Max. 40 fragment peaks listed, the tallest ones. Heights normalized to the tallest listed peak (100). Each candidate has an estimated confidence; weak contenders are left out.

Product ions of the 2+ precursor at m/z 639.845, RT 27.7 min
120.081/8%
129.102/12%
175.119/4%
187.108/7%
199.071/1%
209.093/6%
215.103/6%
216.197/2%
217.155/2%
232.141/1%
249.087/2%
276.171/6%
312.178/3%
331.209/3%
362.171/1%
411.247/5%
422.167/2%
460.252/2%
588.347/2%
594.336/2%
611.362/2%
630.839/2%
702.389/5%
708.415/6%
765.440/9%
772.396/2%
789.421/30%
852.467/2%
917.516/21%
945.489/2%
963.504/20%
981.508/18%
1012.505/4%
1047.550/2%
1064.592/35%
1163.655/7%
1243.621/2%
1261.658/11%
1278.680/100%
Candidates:
1. DVFKSNKEVGR (99%)
PTMs: none
Formula: C55H91N17O18
Calculated mass: 1277.6728 Da
Taxon: Homo sapiens
Observed mass: 1277.675 Da
Residues the ladder does not order: none
Interpreted peaks: 1278.68 (precursor) | 1064.59 (y9) | 789.42 (y7) | 917.52 (y8) | 120.08 (imm F) | 1163.66 (y10) | 187.11 (a2) | 215.10 (b2) | 702.39 (y6) | 175.12 (y1) | 331.21 (y3) | 1047.55 (b9) | 460.25 (y4) | 630.84 (precursor-H2O^2) | 588.35 (y5) | 772.40 (y7-NH3) | 232.14 (y2) | 362.17 (b3)

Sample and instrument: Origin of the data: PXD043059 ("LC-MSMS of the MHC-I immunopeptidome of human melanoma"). Sample from Homo sapiens. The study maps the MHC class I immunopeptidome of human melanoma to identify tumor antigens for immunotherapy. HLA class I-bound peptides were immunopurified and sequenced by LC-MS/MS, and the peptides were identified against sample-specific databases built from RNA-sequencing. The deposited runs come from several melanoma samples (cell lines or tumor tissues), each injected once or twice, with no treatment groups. Sample conditions: extract: MHC class I immunoprecipitated peptides. The peptides were analyzed without enzymatic digestion. Mass spectrometer: orbitrap.